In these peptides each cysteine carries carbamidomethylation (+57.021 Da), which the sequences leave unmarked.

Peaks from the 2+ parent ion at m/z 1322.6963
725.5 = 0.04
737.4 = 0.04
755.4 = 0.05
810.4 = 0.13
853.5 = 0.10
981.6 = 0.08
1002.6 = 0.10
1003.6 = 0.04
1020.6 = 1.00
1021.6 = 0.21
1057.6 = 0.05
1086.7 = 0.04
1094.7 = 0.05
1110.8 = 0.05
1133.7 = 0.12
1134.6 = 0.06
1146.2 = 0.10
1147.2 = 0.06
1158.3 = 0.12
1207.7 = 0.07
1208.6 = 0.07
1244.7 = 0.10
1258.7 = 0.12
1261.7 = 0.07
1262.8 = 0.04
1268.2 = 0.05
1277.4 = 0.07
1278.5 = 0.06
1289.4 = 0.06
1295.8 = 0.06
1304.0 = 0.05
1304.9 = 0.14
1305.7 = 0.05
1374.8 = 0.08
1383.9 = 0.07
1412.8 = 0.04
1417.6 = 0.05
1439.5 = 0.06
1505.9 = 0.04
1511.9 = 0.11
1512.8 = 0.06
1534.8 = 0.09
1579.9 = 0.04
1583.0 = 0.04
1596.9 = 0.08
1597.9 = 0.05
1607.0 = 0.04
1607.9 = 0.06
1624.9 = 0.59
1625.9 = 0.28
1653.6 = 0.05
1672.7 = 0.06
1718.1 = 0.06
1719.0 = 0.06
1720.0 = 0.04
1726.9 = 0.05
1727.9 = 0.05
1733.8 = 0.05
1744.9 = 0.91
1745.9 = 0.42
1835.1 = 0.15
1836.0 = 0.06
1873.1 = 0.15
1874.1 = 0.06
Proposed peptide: MVVSNLGAKPLCIQIPIGSEDQFK
Certainty: 90%
Modifications: only the fixed ones
Formula: C117H194N30O35S2
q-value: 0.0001
Organism: Chlamydomonas reinhardtii
Precursor neutral mass: 2643.378 Da
Order not fixed by the main ion series: M1-V2, S4-N5, L6-A8, P10-L11, P16-I17, G18-K24
Fragment ions:
y7	810.4
y9 +PI	1020.6
y10 +I	1133.7
y11 +Q	1261.7
y12 +I	1374.8
y13 +C	1534.8
y15 +PL	1744.9
y16 +K	1873.1
y19(2+) +LGA	1057.6
y21(2+) +SN	1158.3
y22(2+) +V	1207.7
b11	1110.8
b13 +CI	1383.9
b14 +Q	1511.9
b15 +I	1624.9
b17 +PI	1835.1
y9-H2O	1002.6
y11-NH3	1244.7
y15-H2O	1726.9
b8-NH3	755.4
b15-H2O	1607.0
b15-NH3	1607.9
a15	1596.9
y9 M+1	1021.6
y10 M+1	1134.6
y11 M+1	1262.8
b14 M+1	1512.8
b15 M+1	1625.9
y15 M+1	1745.9
b17 M+1	1836.0

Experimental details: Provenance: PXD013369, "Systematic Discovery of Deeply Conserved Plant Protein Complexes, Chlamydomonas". The sample was taken from Chlamydomonas reinhardtii. The sample: run type: fraction series; material: whole cells; fraction: 50. Proteolytic enzyme: trypsin. Fragmentation was carried out by CID. Fragment m/z values are accurate only to about 0.5.